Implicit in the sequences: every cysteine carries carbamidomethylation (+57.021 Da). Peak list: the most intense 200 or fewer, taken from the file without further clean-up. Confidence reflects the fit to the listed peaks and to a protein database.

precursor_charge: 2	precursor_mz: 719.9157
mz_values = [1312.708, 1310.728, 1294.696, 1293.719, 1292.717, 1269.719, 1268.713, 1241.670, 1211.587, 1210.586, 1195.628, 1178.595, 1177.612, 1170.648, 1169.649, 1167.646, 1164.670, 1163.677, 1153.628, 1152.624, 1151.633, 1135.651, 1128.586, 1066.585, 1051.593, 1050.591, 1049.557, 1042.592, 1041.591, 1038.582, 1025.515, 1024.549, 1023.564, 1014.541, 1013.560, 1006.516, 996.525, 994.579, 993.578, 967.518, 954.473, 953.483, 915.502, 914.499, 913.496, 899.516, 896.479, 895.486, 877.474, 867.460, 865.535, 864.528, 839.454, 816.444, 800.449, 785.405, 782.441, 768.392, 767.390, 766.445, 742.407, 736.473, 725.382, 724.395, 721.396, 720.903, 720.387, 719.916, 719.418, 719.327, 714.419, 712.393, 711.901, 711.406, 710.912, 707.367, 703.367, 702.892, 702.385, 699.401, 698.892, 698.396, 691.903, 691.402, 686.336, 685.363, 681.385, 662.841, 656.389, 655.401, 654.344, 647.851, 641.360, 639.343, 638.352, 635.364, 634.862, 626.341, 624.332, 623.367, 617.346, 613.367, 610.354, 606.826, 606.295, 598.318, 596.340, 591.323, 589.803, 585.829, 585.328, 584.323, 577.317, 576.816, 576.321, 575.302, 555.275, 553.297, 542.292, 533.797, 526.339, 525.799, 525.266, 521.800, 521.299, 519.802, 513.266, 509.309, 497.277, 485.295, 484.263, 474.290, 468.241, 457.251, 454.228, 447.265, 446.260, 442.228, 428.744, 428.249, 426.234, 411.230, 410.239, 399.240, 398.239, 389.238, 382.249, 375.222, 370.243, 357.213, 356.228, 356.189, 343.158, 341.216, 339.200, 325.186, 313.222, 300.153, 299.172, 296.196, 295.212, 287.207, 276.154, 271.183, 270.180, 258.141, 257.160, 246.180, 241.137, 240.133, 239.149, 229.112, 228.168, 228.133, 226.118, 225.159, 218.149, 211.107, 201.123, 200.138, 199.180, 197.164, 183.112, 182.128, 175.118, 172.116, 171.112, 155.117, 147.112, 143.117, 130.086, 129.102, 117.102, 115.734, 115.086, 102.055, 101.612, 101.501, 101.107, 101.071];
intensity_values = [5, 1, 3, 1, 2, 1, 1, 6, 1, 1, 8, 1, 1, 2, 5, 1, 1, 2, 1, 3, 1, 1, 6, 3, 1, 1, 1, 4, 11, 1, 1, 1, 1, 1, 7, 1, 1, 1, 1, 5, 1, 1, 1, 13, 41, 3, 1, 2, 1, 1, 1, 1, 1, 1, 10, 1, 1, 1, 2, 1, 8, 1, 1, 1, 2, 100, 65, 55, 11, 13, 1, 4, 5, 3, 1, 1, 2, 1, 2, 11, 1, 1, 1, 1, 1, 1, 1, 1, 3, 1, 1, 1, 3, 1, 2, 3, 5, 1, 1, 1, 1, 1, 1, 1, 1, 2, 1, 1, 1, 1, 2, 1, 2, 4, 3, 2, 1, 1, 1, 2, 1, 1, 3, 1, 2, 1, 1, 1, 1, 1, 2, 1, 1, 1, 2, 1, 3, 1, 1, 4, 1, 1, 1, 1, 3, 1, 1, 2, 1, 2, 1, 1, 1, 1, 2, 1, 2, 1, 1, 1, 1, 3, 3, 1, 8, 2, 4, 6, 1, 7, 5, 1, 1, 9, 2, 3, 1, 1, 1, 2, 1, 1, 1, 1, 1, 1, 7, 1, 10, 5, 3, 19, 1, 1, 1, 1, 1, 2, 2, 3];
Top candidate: GLVQKPLQEGLEK
Confidence: 99%
Modifications: none
Formula: C64H111N17O20
Calculated monoisotopic mass: 1437.8191 Da
Precursor error: -1.6 ppm
Intensity explained: 42%
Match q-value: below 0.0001
Protein match: SRPBCC family protein (DWX27_18225, A0A3E4ILS8)
Protein positions: 114-126
Protein's organism: Bacteroides intestinalis
Residues the ladder does not order: none
Fragment ions:
y1 147.112
y2 276.154
y3 389.238
y4 446.260
y5 575.302
y6 703.367
y7 816.444
y8 913.496
y8 2+ 457.251
y9 1041.591
y9 2+ 521.299
y10 1169.649
y10 2+ 585.328
y11 1268.713
y11 2+ 634.862
y12 2+ 691.402
b2 171.112
b3 270.180
b4 398.239
b7 736.473
b8 864.528
b9 993.578
b10 1050.591
b10 2+ 525.799
b11 1163.677
b12 1292.717
y1-H2O 129.102
y1-NH3 130.086
y2-H2O 258.141
y4-H2O 428.249
y6-NH3 686.336
y8-H2O 895.486
y10-H2O 1151.633
y10-NH3 1152.624
y10-H2O 2+ 576.321
y10-NH3 2+ 576.816
b5-NH3 509.309
b12-NH3 2+ 638.352
a2 143.117
a4 370.243
p-H2O 2+ 710.912
p-NH3 2+ 711.406
p 2+ 719.916
internal-VQ 228.133
internal-QK 257.160
internal-EGL 300.153
internal-PLQ 339.200
internal-LVQ 341.216
internal-VQK 356.228
internal-PLQE 468.241
internal-PLQEG 525.266
immonium Q 101.071
immonium K 101.107
immonium E 102.055
b2 isotope 172.116
b3 isotope 271.183
b4 isotope 399.240
y4 isotope 447.265
y9 2+ isotope 521.800
y10-NH3 2+ isotope 577.317
y10 2+ isotope 585.829
y11 2+ isotope 635.364
y12 2+ isotope 691.903
b8 isotope 865.535
y8 isotope 914.499
y8 2nd isotope 915.502
b9 isotope 994.579
y9 isotope 1042.592
b10 isotope 1051.593
y10-NH3 isotope 1153.628
y10 isotope 1170.648
y11 isotope 1269.719
b12 isotope 1293.719
Probably co-isolated: KALDNVTPQVEVK (2+), giving b2 200.138, y2 246.180, b3 313.222, y3 375.222, y4 474.290, b5 542.292, b6 641.360, y6 699.401, b7 742.407, y7 800.449, b8 839.454, y8 899.516, b9 967.518, y9 1013.560, b10 1066.585, y10 1128.586, b11 1195.628, y11 1241.670, b12 1294.696, y12 1312.708

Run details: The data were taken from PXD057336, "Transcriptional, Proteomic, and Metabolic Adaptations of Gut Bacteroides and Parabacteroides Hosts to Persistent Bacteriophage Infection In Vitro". The sample was digested using trypsin. Precursors were fragmented using HCD; instrument: Orbitrap Exploris 480.